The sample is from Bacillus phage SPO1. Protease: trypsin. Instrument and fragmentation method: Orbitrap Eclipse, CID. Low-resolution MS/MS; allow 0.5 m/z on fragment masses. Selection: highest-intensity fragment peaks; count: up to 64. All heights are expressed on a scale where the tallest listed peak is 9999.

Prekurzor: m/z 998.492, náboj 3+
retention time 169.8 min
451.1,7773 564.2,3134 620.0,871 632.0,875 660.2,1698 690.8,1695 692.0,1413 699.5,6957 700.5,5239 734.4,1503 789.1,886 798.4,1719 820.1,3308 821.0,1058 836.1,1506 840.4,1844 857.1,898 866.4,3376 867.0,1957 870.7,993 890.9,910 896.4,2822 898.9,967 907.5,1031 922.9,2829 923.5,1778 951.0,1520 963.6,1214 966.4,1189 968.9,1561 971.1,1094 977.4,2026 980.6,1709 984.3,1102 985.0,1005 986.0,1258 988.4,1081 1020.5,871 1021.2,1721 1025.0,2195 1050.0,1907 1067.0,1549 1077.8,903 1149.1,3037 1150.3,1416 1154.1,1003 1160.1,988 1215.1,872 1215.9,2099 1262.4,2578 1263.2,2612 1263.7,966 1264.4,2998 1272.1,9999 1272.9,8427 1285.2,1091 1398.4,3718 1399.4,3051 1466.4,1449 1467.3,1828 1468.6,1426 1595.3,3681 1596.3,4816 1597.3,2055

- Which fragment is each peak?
  - y1 +K[+304.2071], 451.1
- y2 +L, 564.2
- y5 +GM[+15.9949]Q, 896.4
- y9, 1398.4
- y9^2+, 699.5
- y12^2+ +GM[+15.9949]E, 866.4
- y13^2+ +L, 922.9
- b3 +[+304.2071]-EAD, 620.0
- b5 +SL, 820.1
- b8 +AEE, 1149.1
- b9 +L, 1262.4
- b10^2+ +G, 660.2
- b11 +M[+15.9949], 1466.4
- b12 +E, 1595.3
- b12^2+, 798.4
- b15^2+ +PFE, 985.0
- b17^2+ +EG, 1077.8
- b19^2+ +M[+15.9949]Q, 1215.1
- b20^2+ +L, 1272.1
- b12-H2O^2+, 789.1
- b5 isotope, 821.0
- b8 isotope, 1150.3
- y9 isotope, 1399.4

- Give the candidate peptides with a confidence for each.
  * [+304.2071]-EADSLAEELGM[+15.9949]EPFEEGM[+15.9949]QLK[+304.2071] (prob. 99%)